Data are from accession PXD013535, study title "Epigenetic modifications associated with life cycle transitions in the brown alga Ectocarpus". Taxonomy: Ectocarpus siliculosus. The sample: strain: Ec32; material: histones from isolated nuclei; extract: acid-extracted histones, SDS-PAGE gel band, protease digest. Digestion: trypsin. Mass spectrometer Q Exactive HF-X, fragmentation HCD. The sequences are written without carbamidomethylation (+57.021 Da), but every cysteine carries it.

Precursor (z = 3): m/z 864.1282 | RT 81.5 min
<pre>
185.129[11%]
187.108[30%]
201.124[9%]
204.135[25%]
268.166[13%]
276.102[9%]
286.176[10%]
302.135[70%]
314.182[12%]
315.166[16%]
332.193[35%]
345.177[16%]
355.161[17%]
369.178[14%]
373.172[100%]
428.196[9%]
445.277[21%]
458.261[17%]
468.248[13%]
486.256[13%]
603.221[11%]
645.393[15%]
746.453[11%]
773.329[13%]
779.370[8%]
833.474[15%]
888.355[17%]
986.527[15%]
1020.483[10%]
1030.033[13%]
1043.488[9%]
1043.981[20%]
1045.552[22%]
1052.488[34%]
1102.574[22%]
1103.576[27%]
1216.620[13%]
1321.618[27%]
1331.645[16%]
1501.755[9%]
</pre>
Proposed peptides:
1. AITVFSPDGHLFQVEYAIEAVKR: low, 60%
Matched peaks:
1103.58: y19^2+
986.53: y17^2+
1030.03: y18^2+
268.17: b3-H2O
185.13: b2
286.18: b3